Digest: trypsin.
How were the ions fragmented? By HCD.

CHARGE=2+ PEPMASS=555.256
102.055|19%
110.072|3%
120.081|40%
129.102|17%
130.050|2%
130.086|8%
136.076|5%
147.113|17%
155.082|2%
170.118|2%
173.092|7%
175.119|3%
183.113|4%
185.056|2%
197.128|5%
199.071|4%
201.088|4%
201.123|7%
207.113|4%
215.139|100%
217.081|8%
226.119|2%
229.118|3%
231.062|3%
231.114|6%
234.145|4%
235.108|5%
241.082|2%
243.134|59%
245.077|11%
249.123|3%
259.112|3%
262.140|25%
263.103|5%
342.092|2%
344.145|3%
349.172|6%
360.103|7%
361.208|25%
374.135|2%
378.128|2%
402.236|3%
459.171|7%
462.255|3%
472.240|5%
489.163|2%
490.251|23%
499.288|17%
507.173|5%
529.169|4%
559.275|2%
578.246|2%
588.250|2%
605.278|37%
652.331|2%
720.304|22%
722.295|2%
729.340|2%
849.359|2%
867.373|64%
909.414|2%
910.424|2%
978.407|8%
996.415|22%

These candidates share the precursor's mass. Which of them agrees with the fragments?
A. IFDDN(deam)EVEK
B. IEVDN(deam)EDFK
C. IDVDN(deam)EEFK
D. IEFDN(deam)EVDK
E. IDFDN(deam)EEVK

D, sequence IEFDN(deam)EVDK. Series b and y, matched ions: 3 for A, 4 for B, 3 for C, 9 for D and 3 for E.

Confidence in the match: high
Explained peaks: imm. E (102.055) | imm. F (120.081) | y1-H2O (129.102) | y1-NH3 (130.086) | y1 (147.113) | int(EV-CO) (201.123) | a2 (215.139) | int(N(deam)E-CO) (217.081) | int(EV) (229.118) | int(DN(deam)) (231.062) | int(FD-CO) (235.108) | b2 (243.134) | int(N(deam)E) (245.077) | y2 (262.140) | int(FD) (263.103) | int(DN(deam)E-H2O) (342.092) | int(N(deam)EV) (344.145) | int(DN(deam)E) (360.103) | y3 (361.208) | int(FDN(deam)) (378.128) | int(DN(deam)EV) (459.171) | y4-H2O (472.240) | y4 (490.251) | int(EFDN(deam)) (507.173) | y5-NH3 (588.250) | y5 (605.278) | y6 (720.304) | y7-H2O (849.359) | y7 (867.373) | y8-H2O (978.407) | y8 (996.415)